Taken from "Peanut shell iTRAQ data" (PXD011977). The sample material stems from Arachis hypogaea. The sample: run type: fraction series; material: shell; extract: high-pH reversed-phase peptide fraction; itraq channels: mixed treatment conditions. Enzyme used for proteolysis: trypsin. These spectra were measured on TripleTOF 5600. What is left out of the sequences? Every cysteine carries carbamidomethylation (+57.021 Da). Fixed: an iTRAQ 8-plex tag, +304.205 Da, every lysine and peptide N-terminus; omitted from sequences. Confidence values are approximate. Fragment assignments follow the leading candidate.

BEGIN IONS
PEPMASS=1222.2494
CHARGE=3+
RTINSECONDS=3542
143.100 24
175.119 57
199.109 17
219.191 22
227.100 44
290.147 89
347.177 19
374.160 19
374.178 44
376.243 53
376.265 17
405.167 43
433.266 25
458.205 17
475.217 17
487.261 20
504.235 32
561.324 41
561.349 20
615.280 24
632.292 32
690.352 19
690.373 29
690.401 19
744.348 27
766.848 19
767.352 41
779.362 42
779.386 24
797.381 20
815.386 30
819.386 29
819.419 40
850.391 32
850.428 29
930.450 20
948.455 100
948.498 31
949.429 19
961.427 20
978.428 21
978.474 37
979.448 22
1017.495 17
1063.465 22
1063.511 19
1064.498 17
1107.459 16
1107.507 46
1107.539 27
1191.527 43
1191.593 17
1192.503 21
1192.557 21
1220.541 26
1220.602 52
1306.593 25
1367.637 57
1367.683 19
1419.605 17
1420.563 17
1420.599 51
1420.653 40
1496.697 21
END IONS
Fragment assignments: 175.119 y1 +R, 290.147 y2 +D, 405.167 y3 +D, 504.235 y4 +V, 632.292 y5 +Q, 779.362 y6 +F, 850.391 y7 +A, 978.474 y8 +Q, 1107.507 y9 +E, 1220.602 y10 +L, 1367.637 y11 +F, 1496.697 y12 +E, 797.381 y13²⁺ +P, 376.243 b1 +A, 433.266 b2 +G, 561.324 b3 +Q, 690.373 b4 +E, 819.419 b5 +E, 948.455 b6 +E, 1191.527 b8 +NE, 1419.605 b11 +GGN, 615.280 y5-NH3, 961.427 y8-NH3, 930.450 b6-H2O, 227.100 int. PE, 475.217 int. FTPE, 744.348 int. PEFLEQ
Putative peptide: AGQEEENEGGNIFSGFTPEFLEQAFQVDDR
Certainty: very strong
Could also be: -
Modifications: only the fixed ones
Calculated mass: 3663.6908 Da
Matched intensity: 55%
Order not fixed by the main ion series: N7-E8, G9-N11, I12-T17